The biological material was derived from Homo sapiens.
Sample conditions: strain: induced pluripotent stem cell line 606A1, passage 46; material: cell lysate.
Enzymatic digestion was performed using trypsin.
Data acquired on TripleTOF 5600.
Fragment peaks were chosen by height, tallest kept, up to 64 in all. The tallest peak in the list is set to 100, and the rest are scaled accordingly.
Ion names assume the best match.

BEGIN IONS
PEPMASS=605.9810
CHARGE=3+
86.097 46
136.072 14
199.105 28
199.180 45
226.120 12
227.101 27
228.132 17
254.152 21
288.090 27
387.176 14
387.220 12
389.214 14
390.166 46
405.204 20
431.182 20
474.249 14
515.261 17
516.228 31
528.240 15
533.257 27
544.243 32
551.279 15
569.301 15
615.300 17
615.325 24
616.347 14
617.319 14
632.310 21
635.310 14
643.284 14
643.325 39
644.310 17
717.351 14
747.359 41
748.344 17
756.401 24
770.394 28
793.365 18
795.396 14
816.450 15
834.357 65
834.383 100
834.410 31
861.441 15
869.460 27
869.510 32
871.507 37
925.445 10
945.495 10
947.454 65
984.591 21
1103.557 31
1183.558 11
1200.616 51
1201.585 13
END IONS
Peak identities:
immonium L/I 86.097
a2 199.180
internal PE 227.101
internal VQ 228.132
internal PGV 254.152
internal PEY 390.166
y3 405.204
y9-NH3^2 515.261
y4-NH3 516.228
y4 533.257
internal PEYPG 544.243
y5-NH3 615.300
y6 747.359
b7 770.394
y14^2 795.396
y7 834.383
b8 869.460
y8 947.454
y10 1103.557
y11 1200.616
Best hit: LLPEYPGVLSDVQEEK (prob. 0.99)
Share of listed intensity explained: 51%; From protein: Dihydrofolate reductase (DHFR, P00374); Position in protein: 159-174; Organism: Homo sapiens; Stretches of unproven order: P3-Y5, D11-V12, E14-K16